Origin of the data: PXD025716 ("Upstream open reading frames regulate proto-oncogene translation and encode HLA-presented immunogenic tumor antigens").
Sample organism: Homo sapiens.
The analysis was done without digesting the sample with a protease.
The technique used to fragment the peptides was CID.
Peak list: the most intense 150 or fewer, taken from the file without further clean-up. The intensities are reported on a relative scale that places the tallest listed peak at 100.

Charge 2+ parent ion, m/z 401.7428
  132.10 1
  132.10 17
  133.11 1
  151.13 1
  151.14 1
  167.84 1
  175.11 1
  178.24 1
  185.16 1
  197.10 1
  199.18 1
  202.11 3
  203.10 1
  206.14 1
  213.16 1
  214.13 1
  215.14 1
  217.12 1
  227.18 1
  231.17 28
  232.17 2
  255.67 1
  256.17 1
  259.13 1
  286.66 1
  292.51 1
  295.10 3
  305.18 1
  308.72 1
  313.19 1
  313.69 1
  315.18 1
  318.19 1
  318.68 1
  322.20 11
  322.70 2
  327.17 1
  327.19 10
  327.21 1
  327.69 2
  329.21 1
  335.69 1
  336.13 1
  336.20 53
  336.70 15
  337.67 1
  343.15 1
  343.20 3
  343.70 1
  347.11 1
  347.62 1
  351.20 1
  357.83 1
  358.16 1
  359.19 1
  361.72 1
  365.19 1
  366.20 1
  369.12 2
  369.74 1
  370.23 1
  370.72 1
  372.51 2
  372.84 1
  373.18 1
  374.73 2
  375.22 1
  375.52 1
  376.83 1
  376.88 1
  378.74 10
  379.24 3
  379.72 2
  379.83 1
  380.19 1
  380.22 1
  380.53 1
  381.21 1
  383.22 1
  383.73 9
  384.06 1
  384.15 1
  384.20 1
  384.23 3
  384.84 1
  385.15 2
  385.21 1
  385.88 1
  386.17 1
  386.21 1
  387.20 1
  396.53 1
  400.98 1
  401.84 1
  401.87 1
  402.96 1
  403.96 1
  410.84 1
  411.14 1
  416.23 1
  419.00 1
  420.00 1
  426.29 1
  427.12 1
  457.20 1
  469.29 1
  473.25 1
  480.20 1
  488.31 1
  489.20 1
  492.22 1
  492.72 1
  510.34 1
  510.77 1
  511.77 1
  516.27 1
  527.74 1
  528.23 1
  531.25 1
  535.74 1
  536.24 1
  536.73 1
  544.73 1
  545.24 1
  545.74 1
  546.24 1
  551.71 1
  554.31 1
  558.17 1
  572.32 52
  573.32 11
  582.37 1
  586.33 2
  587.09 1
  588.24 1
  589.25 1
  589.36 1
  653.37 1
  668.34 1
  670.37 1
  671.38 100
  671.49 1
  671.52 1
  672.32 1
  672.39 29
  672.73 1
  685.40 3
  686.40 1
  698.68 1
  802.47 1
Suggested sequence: GRTTGVVL
Confidence: 90%
Chemical formula: C34H63N11O11; Calculated monoisotopic mass: 801.4709 Da; Intensity explained: 67%; Cleavages seen: 6 of 7; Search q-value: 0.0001; Neutral mass: 801.471 Da
Labelled peaks: 132.10 y1 | 133.11 y1 isotope | 175.11 int. TT-CO | 197.10 b2-NH3 | 203.10 int. TT | 213.16 y2-H2O | 214.13 b2 | 231.17 y2 | 232.17 y2 isotope | 256.17 int. GVV | 286.66 b6++ | 315.18 b3 | 327.19 b7-H2O++ | 327.69 b7-H2O++ isotope | 336.20 b7++ | 336.70 b7++ isotope | 359.19 int. TTGV | 416.23 b4 | 473.25 b5 | 488.31 y5 | 554.31 b6-H2O | 572.32 b6 | 573.32 b6 isotope | 589.36 y6 | 653.37 b7-H2O | 671.38 b7 | 802.47 parent